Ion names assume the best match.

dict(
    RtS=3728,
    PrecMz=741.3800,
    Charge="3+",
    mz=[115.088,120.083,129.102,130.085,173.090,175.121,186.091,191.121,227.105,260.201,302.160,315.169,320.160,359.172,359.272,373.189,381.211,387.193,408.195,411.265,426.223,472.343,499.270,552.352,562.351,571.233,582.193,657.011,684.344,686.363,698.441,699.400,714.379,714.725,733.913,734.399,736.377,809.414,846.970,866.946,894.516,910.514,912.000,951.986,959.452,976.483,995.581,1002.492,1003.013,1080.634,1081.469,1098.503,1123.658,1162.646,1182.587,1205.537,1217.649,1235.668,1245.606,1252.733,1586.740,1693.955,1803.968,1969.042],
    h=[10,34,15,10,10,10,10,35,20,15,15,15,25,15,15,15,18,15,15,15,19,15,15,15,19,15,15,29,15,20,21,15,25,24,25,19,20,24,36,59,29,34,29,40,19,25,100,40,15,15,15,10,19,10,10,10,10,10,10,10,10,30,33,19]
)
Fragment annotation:
120.083	imm. F
129.102	y_1-H2O
130.085	y_1-NH3
191.121	a_2
260.201	y_2
320.160	b_3
359.172	b_4-H2O
359.272	y_3
472.343	y_4
562.351	y_10 2+
698.441	y_6
699.400	y_12-H2O 2+
809.414	y_14 2+
866.946	y_15 2+
951.986	y_17 2+
995.581	y_9
1002.492	y_18 2+
1123.658	y_10
1235.668	y_11-NH3
1252.733	y_11
Suggested sequence: AFTGIDSDYEKPEAPELVLK (0.99)
PTMs: none
Formula: C101H156N22O34
Calculated mass: 2221.1154 Da
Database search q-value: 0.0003
Neutral mass: 2221.118 Da
Order not fixed by the main ion series: A1-F2, G4-I5, S7-Y9, P12-A14, P15-E16, L19-K20

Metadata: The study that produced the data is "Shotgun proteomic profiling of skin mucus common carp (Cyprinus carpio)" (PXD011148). Species sampled: Cyprinus carpio. The study examines how common carp skin mucus proteins change after exposure to the ciliate parasite Ichthyophthirius multifiliis. Fish were exposed by cohabitation with naturally infected gourami, and their skin mucus was sampled at 1 and 9 days post-exposure, alongside non-exposed controls (3 fish per group). Sample details: material: skin mucus; treatment: Ichthyophthirius multifiliis exposure by cohabitation; time: 9 days post-exposure; group: exposed 9 days. Protease: trypsin. What were the spectra measured on? TripleTOF 5600.